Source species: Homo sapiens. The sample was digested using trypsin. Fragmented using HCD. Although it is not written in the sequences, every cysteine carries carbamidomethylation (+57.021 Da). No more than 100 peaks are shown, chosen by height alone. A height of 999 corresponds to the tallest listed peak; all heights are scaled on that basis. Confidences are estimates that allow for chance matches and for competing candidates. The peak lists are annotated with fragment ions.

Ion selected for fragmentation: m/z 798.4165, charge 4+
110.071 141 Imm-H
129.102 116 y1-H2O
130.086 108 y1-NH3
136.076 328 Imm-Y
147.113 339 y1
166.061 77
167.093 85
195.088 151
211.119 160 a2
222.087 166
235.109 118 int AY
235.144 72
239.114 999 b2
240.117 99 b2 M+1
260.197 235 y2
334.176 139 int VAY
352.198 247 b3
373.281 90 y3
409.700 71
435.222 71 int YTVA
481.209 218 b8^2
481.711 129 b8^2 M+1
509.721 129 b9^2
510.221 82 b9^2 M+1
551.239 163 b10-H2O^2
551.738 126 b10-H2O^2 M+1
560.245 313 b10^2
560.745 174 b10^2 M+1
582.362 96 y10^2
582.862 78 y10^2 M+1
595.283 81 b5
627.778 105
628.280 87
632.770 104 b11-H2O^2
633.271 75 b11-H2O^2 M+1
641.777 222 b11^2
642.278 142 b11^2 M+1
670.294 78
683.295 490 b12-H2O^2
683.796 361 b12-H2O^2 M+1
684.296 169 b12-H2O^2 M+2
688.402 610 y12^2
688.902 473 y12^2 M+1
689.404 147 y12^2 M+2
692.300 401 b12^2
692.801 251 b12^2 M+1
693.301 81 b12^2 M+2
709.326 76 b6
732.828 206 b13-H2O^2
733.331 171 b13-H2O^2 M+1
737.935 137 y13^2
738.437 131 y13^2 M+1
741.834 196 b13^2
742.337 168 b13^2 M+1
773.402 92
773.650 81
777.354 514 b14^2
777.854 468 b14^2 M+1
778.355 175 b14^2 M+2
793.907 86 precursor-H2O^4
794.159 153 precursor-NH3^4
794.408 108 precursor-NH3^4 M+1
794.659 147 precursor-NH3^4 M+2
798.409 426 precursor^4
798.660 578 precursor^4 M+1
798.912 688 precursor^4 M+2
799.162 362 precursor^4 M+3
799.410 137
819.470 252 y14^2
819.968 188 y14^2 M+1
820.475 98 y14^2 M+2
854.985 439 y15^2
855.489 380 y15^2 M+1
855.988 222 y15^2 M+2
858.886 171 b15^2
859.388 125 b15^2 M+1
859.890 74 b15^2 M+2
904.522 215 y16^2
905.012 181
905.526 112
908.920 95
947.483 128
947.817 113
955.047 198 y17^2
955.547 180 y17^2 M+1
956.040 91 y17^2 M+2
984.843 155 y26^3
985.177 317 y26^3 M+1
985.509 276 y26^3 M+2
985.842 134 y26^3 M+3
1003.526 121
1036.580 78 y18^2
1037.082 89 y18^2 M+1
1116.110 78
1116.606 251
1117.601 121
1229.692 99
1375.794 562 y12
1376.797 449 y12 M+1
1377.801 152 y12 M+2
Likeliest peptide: THIQDNHDGTYTVAYVPDVTGRYTILIK
Chance of being right: 90%
Modifications: none | Formula: C143H220N38O45 | Precursor error: +8.6 ppm | Matched intensity: 88% | Protein match: Filamin-A (FLNA, P21333) | Residues: 1594-1621 | Organism: Homo sapiens | Neutral mass: 3189.637 Da